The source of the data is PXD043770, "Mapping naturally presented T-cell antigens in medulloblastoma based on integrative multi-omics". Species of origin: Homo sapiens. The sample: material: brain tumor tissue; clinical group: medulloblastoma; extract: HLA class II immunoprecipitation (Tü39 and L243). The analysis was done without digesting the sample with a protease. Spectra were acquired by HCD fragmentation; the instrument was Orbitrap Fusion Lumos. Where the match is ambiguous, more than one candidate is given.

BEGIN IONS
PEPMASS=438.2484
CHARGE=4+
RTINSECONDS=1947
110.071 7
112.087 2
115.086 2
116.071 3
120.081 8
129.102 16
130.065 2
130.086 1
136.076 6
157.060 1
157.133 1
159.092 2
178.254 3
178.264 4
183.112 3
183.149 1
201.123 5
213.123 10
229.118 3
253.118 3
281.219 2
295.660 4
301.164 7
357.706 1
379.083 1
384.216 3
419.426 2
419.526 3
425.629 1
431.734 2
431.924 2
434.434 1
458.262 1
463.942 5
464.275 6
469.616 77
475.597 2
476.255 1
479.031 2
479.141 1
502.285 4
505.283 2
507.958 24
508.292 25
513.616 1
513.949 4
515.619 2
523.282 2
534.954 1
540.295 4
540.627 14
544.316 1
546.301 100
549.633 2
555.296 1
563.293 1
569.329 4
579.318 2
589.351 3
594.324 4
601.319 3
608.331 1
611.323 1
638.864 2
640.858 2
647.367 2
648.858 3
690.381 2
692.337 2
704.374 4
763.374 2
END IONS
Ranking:
* LDDIRKIERNRQPP 99%
PTMs: none; Calculated mass: 1748.9646 Da; Precursor error: -0.0 ppm; Matched intensity: 61%; Cleavages seen: 10 of 13
Marked peaks:
imm(R-NH3) 112.087
y1 116.071
a2 201.123
y2 213.123
b2 229.118
y6^2 384.216
y10^3 431.924
y11^3 469.616
y8^2 505.283
y12^3 507.958
y12^3 13C 508.292
y13^3 546.301
y9^2 569.329
y5 611.323
y10-NH3^2 638.864